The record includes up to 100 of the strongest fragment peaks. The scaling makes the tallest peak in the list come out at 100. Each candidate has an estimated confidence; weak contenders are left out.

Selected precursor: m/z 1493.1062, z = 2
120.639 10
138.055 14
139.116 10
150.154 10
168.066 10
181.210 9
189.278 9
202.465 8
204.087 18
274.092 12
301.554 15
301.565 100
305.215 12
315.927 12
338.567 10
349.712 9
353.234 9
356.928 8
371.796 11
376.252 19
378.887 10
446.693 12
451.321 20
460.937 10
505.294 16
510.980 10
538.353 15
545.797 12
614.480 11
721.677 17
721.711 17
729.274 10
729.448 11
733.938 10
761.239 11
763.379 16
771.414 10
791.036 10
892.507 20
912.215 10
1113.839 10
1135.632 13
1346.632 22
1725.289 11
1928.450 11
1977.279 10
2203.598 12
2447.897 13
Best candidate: (tmtpro)-AEEEGGS(ph)EEEGS(ph)DRS(ph)PQESK(tmtpro)
Conf.: 75%
Close rivals: anything else [25%]
Measured neutral mass: 2984.198 Da
Assignments: 305.22 cleaved tag | 376.25 b1 | 451.32 y1 | 505.29 b2 | 538.35 y2 | 763.38 b4 | 892.51 y5

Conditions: Taxon: Mus musculus. Sample details: material: brain. Cleaved with trypsin. MS instrument: Q Exactive HF | fragmentation: HCD.